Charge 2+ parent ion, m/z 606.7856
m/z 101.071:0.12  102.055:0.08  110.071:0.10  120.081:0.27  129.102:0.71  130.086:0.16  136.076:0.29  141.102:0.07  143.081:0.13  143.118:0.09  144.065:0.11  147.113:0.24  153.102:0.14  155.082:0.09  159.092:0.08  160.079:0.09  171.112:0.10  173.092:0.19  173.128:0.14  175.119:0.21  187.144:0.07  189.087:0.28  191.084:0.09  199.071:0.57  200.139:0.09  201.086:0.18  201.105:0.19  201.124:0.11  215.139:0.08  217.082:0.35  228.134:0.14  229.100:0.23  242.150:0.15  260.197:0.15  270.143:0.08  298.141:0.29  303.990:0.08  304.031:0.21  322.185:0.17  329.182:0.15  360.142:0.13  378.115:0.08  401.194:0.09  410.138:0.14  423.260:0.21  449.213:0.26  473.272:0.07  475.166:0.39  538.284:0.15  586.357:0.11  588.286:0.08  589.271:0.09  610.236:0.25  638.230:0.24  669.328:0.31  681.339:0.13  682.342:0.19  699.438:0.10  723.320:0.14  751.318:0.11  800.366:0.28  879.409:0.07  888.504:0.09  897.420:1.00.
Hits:
- DTVPMMDYLK - 99%
Modified residues: none | Chemical formula: C53H85N11O17S2 | Share of listed intensity explained: 54% | Cleavages seen: 8 of 9 | Residues whose order the peaks leave open: D1-T2
Peaks accounted for: 147.113 y1 +K, 260.197 y2 +L, 423.260 y3 +Y, 538.284 y4 +D, 669.328 y5 +M, 800.366 y6 +M, 897.420 y7 +P, 449.213 y7²⁺, 217.082 b2 +DT, 129.102 y1-H2O, 130.086 y1-NH3, 879.409 y7-H2O, 199.071 b2-H2O, 298.141 b3-H2O, 189.087 a2, 360.142 PMM internal, 378.115 MMD internal, 410.138 MDY internal, 475.166 PMMD internal, 638.230 PMMDY internal, 751.318 PMMDYL internal, 136.076 immonium Y

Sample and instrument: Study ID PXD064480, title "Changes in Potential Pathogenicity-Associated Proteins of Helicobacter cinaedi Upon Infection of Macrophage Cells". Biological source: Helicobacter cinaedi CCUG 18818 = ATCC BAA-847. Recorded for this sample: strain: ATCC BAA-847. The peptides result from digestion with trypsin. Spectra were acquired on Q Exactive HF.